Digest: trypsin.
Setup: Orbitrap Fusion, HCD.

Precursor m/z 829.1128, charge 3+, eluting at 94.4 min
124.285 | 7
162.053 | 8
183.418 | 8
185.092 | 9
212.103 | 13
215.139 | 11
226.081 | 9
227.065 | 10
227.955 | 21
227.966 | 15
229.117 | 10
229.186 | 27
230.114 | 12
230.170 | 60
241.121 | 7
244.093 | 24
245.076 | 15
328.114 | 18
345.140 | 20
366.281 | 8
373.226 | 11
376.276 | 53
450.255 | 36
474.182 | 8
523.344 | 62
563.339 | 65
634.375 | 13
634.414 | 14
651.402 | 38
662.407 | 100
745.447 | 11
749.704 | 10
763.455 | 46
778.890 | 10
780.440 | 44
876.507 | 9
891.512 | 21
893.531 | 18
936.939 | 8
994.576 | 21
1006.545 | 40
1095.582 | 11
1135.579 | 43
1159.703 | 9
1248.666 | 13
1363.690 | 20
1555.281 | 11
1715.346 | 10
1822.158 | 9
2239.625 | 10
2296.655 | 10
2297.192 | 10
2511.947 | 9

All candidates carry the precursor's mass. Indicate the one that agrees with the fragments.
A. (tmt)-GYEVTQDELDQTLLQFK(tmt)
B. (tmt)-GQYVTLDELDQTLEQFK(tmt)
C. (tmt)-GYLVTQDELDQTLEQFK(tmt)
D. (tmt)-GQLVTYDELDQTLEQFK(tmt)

Answer: C

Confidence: 99%
Peaks accounted for:
y1+ +K(tmt): 376.28
y2+ +F: 523.34
y3+ +Q: 651.40
y4+ +E: 780.44
y5+ +L: 893.53
y6+ +T: 994.58
b2+ +(tmt)-GY: 450.26
b3+ +L: 563.34
b4+ +V: 662.41
b5+ +T: 763.46
b6+ +Q: 891.51
b7+ +D: 1006.55
b8+ +E: 1135.58
b9+ +L: 1248.67
b10+ +D: 1363.69
y3-NH3+: 634.38
y5-NH3+: 876.51
b5-H2O+: 745.45
a4+: 634.41
int TQ-H2O: 212.10
int TL: 215.14
int DE-H2O: 227.07
int LD: 229.12
int TQ: 230.11
int QD: 244.09
int DE: 245.08
int TQD: 345.14
int TQDE: 474.18
whole tag: 230.17